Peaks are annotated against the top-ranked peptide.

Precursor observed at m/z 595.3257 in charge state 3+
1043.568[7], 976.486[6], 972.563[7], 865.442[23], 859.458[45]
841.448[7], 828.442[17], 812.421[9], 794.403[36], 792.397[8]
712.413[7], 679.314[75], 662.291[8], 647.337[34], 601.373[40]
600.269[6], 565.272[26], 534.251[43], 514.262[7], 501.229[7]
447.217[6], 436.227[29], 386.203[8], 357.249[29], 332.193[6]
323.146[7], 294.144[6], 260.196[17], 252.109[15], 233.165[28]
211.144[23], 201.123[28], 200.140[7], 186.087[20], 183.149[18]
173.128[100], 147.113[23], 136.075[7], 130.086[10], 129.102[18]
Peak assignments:
147.11: y1
260.20: y2
601.37: y5
859.46: y7
201.12: b2
386.20: b4
514.26: b5
812.42: b8
129.10: y1-18
130.09: y1-17
841.45: y7-18
173.13: a2
183.15: internal-PL-28
186.09: internal-GQ
211.14: internal-PL
Matches:
- SLGQQLNALEEPLMLK (0.99)
Mods: none | Chemical formula: C78H134N20O25S | Share of listed intensity explained: 45% | Bonds covered: 8 of 15 | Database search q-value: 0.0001 | Protein match: Polyribonucleotide nucleotidyltransferase (pnp, A0AAW8XEL1) | Residues: 189-204 | Stretches of unproven order: S1-L2, G3-Q4, L6-A8, P12-M14

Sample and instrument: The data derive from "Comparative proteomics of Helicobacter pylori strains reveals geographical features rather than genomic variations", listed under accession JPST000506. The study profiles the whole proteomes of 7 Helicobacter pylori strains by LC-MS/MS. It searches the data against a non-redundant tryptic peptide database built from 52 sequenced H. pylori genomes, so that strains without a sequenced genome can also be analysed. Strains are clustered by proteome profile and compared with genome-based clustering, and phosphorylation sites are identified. Sample details: organism: Helicobacter pylori. Protease: trypsin.